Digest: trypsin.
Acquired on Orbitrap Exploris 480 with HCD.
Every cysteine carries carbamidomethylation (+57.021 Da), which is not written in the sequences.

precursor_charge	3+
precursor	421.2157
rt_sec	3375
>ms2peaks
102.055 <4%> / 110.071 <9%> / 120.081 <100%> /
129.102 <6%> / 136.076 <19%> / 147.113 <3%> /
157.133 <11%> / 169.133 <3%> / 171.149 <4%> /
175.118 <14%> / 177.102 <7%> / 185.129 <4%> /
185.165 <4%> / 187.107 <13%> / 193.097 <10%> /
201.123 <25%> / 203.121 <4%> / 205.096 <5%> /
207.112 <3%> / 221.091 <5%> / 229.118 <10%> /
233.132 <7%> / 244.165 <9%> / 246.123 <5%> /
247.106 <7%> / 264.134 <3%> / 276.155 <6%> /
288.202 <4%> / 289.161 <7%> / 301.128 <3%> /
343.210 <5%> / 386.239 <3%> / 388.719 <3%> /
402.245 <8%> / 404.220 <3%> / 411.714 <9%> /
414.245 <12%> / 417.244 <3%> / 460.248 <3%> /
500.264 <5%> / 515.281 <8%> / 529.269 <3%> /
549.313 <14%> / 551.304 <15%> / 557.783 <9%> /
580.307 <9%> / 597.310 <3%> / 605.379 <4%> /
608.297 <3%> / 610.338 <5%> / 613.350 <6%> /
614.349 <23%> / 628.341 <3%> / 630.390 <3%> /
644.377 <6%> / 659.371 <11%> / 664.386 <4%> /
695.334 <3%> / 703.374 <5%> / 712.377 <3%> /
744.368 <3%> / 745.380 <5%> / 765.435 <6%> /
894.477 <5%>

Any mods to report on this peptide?
No.

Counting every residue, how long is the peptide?
Number of residues: 11.

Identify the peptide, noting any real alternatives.
FGYETLHAAPR (confidence 0.99)

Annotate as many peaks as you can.
* 102.055 = imm(E)
* 110.071 = imm(H)
* 120.081 = imm(F)
* 136.076 = imm(Y)
* 175.118 = y1
* 177.102 = a2
* 193.097 = int(GY-CO)
* 205.096 = b2
* 221.091 = int(GY)
* 276.155 = y5 2+
* 343.210 = y3
* 414.245 = y4
* 529.269 = y9 2+
* 551.304 = y5
* 557.783 = y10 2+
* 664.386 = y6
* 765.435 = y7
* 894.477 = y8

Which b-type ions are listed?
b2.